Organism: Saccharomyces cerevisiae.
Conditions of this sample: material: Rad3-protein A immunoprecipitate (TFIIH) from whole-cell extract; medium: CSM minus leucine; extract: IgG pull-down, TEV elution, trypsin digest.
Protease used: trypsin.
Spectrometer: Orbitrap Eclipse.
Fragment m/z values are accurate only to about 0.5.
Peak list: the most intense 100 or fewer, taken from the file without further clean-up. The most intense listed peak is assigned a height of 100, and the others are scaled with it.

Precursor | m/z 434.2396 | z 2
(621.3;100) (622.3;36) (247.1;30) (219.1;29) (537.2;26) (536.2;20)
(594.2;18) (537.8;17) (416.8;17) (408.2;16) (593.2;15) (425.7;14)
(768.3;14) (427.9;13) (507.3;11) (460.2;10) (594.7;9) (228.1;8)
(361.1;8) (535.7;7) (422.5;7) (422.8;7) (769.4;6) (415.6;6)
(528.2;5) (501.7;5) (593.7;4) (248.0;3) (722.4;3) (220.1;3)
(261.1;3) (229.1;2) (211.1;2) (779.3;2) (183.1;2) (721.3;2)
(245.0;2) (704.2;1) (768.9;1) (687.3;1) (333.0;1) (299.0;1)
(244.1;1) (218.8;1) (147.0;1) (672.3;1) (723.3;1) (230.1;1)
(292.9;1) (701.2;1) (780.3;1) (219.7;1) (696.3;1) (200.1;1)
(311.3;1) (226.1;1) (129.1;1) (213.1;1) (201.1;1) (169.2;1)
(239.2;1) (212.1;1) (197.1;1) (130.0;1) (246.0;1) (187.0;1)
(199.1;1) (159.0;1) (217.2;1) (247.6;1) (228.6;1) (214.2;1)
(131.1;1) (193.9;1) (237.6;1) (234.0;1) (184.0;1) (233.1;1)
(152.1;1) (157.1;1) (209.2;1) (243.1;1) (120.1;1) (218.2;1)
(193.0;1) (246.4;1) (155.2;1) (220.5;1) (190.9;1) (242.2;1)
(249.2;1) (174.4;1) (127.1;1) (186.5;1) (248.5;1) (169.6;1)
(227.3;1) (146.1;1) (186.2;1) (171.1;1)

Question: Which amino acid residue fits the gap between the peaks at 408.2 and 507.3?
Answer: Peak-to-peak difference 99.1; matches valine (V), residue mass 99.1.

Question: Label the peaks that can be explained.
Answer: 261.1 is y2 +NK, 408.2 is y3 +F, 507.3 is y4 +V, 621.3 is y5 +N, 768.3 is y6 +F, 247.1 is b2 +VF, 361.1 is b3 +N, 460.2 is b4 +V, 219.1 is a2, 622.3 is y5 M+1

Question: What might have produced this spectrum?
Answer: VFNVFNK, 99%